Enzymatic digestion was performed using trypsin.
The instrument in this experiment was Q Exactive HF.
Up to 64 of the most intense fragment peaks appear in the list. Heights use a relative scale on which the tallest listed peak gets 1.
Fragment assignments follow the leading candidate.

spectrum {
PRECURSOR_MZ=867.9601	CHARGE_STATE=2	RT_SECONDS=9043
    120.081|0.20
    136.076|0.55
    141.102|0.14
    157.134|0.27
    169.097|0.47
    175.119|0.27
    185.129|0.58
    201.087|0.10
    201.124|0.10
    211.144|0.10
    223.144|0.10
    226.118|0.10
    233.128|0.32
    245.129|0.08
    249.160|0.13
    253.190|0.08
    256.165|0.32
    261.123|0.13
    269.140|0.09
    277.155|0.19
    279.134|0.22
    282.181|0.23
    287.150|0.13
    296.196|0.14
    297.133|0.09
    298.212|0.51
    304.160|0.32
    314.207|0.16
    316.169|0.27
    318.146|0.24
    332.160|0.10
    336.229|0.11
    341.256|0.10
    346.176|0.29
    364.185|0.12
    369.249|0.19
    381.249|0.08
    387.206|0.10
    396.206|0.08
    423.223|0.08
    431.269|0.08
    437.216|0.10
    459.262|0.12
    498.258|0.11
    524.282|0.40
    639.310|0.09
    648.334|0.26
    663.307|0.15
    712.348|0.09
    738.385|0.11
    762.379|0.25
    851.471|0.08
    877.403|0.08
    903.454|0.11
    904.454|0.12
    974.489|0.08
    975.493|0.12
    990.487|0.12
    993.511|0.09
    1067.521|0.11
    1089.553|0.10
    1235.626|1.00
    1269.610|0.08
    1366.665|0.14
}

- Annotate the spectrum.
  175.119 -> y1; 524.282 -> y4; 639.310 -> y5; 738.385 -> y6; 1235.626 -> y11; 1366.665 -> y12; 185.129 -> b2; 298.212 -> b3; 369.249 -> b4; 157.134 -> a2; 341.256 -> a4; 256.165 -> internal ALA; 316.169 -> internal LAM; 387.206 -> internal ALAM; 498.258 -> internal PASEL; 136.076 -> Y immonium

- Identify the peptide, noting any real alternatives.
  LALAMPASELVDVYSR - confident, 99%

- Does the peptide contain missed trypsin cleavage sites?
  It has none.

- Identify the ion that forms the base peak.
  m/z: 1235.626 | Ion: y11 | Description: the last 11 residues (PASELVDVYSR), charge 1+